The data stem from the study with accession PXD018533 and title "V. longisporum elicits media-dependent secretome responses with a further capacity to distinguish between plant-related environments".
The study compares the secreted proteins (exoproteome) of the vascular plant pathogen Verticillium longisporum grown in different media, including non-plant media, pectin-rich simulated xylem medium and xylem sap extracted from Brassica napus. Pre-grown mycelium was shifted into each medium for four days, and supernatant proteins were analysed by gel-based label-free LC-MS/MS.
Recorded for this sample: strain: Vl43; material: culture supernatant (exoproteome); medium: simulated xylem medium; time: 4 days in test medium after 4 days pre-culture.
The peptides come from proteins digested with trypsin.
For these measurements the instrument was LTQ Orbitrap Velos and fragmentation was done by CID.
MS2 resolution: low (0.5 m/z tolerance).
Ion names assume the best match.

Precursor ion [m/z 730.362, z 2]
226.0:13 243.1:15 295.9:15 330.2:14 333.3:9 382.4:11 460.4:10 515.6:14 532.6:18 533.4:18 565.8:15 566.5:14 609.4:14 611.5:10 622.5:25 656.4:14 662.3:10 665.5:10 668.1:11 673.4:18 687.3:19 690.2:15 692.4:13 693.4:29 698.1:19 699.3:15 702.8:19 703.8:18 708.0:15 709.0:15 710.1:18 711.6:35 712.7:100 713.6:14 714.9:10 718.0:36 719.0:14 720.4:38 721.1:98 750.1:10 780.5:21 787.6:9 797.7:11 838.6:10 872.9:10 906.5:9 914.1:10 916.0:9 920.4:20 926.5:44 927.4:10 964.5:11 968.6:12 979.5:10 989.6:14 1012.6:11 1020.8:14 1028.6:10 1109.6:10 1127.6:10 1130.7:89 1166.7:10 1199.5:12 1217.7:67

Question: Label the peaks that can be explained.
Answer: 333.3 -> y2 +WK, 622.5 -> y5 +SSD, 693.4 -> y6 +A, 920.4 -> y8 +NL, 1130.7 -> y10 +PI, 565.8 -> y10++, 1217.7 -> y11 +S, 609.4 -> y11++, 673.4 -> y12++ +Q, 243.1 -> b2 +NQ, 330.2 -> b3 +S, 838.6 -> b8, 1012.6 -> b10 +SS, 1127.6 -> b11 +D, 1109.6 -> b11-H2O, 721.1 -> p-H2O++

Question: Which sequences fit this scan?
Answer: NQSPINLASSDWK - 0.99

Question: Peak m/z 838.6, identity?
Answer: The peak at m/z 838.6 belongs to b8, i.e. the first 8 residues (NQSPINLA), charge 1+.

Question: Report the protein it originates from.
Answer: Carbonic anhydrase (HYQ45_015769, A0A8I3AH26), residues 63 to 75 (not unique: other genes encoding it, 1).

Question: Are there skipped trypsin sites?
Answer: No missed cleavages.